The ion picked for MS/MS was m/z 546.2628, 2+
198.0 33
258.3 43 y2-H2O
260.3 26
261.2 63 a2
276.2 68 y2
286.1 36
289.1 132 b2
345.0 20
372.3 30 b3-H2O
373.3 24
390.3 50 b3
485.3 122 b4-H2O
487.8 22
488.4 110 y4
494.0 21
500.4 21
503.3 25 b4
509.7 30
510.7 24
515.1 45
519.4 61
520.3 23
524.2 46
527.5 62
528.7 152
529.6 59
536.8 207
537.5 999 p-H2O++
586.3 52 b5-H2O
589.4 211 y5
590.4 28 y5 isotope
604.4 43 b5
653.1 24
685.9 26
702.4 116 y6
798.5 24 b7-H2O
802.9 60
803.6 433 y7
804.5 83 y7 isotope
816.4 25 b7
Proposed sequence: [Carbamidomethyl]-C[Carbamidomethyl]ATITPDEK [70%]
Measured neutral mass: 1090.511 Da

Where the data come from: Source species: Mus musculus. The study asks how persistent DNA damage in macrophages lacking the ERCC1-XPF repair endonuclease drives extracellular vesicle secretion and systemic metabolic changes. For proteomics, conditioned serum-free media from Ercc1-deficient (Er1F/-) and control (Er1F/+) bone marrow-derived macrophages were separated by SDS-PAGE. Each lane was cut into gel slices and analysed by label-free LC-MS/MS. The sample: run type: fraction series; material: bone marrow-derived macrophage conditioned medium; medium: serum-free medium; time: 24 hours culture; extract: SDS-PAGE gel slices, in-gel trypsin digest. Proteolytic enzyme: trypsin. Tandem mass spectra were obtained on LTQ Orbitrap. MS2 resolution: low (0.5 m/z tolerance).